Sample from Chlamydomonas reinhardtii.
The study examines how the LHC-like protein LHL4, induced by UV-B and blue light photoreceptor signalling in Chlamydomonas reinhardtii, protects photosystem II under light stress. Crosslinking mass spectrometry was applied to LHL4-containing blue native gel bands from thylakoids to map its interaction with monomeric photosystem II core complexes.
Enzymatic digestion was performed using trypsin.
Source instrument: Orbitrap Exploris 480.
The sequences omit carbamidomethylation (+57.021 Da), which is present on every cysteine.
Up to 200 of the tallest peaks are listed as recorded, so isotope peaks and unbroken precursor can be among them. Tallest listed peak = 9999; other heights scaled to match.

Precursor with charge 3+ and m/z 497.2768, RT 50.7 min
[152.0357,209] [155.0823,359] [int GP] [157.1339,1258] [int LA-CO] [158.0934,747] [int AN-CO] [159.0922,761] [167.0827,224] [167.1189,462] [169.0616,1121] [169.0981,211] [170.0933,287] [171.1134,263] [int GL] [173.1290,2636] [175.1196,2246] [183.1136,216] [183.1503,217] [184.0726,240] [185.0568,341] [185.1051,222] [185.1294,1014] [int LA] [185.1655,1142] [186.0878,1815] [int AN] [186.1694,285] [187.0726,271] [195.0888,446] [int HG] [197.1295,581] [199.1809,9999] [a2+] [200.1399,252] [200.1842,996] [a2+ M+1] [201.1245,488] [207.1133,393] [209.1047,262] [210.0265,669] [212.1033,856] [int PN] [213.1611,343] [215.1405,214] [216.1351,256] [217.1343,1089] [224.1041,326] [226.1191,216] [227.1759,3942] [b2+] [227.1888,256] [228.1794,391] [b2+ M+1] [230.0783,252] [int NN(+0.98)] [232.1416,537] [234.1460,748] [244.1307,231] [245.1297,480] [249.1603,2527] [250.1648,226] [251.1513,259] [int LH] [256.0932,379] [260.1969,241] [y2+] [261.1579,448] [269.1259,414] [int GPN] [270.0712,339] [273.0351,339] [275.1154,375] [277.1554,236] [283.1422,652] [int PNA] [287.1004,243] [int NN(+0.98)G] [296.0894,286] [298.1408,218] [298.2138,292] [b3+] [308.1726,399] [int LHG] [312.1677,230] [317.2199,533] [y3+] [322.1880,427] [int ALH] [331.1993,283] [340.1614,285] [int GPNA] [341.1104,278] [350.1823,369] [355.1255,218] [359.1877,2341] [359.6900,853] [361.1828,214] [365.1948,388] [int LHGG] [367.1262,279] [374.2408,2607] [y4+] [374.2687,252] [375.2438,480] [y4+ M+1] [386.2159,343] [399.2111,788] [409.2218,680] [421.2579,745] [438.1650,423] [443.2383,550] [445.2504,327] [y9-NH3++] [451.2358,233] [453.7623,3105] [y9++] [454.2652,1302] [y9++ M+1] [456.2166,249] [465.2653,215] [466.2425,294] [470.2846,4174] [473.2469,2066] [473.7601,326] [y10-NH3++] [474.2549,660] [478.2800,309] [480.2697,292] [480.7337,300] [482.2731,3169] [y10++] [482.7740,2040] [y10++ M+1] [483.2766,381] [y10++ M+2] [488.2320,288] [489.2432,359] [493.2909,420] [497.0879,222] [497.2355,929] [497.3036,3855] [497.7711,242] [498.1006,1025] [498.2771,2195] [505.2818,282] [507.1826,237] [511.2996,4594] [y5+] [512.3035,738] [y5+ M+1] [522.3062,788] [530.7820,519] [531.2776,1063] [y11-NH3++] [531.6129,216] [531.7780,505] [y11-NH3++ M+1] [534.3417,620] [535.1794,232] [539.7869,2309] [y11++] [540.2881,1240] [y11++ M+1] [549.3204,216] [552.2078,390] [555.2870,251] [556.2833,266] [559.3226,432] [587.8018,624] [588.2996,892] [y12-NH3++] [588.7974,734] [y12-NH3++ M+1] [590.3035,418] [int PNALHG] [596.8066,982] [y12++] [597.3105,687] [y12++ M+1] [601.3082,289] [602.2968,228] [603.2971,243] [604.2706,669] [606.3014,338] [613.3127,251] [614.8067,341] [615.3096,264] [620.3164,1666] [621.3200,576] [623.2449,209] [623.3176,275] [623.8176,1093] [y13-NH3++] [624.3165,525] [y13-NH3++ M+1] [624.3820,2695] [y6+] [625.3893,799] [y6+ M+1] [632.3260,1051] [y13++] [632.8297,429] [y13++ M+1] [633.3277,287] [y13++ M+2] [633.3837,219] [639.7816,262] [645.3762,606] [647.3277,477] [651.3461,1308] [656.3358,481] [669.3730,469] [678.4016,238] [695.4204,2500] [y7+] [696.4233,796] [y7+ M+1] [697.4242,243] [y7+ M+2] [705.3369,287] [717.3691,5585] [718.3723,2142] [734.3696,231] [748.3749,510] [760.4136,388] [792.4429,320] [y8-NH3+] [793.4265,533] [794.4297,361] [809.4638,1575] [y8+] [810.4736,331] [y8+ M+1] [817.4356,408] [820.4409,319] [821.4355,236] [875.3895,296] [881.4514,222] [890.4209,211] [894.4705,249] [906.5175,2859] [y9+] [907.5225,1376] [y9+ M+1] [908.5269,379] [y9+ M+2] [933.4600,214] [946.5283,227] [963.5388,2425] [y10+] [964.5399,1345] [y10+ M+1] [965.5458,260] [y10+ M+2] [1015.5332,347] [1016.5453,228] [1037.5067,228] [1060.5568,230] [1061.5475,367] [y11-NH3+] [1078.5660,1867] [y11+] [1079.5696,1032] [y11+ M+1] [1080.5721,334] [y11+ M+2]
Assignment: LLANN(+0.98)GPNALHGGLK
Conf.: 0.99
Next best: none
PTMs: deamidation on N5 | Precursor mass error: +2.5 ppm | Backbone bonds with an ion: 12 of 14 | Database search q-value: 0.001 | Protein match: Aldose 1-epimerase (CHLRE_06g262050v5, A8HXA9) | Observed mass: 1488.809 Da